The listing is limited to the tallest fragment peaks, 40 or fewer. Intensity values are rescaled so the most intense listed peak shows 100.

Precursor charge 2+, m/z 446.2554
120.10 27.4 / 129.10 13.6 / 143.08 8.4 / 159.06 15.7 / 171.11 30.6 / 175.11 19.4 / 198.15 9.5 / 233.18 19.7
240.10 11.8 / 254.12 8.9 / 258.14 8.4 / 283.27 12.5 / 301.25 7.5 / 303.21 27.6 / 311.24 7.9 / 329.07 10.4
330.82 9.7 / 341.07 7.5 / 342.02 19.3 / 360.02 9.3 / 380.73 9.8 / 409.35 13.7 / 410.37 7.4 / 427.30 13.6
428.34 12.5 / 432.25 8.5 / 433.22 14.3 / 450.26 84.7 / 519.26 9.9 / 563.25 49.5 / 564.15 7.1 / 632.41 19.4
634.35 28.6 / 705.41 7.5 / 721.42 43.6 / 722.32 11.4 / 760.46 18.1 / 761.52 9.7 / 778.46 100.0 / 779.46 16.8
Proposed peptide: IGSALFGAR
Certainty: very strong
Modifications: none; Monoisotopic mass: 890.4974 Da; Error: -1.3 ppm; Backbone bonds with an ion: 7 of 8; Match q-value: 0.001; Source protein: Pyridoxal phosphate homeostasis protein (N4G62_10560, A0ABU5LRA5); Protein positions: 210-218; Neutral mass: 890.496 Da; Residues the ladder does not order: G7-A8
Assignments: y1 = 175.11, y3 = 303.21, y4 = 450.26, y5 = 563.25, y6 = 634.35, y7 = 721.42, y8 = 778.46, b2 = 171.11, b3 = 258.14, b4 = 329.07, y4-H2O = 432.25, y4-NH3 = 433.22, b3-H2O = 240.10, b4-H2O = 311.24, a2 = 143.08, a4 = 301.25, immonium F = 120.10, y5 isotope = 564.15, y7 isotope = 722.32, y8 isotope = 779.46

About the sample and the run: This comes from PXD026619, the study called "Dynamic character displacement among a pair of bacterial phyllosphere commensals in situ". The study covers Rhizobium sp. Leaf68 and Sphingomonas sp. Leaf257. Cell pellets lysed in urea with sonication, reduced, alkylated, trypsin digested, C18 desalted; analysed by nanoUPLC on Orbitrap Fusion Tribrid, 3% ACN/0.1% FA resolubilization. Protein cleavage by trypsin. Spectra from Orbitrap Fusion, fragmentation method HCD. Low-resolution MS/MS; allow 0.5 m/z on fragment masses.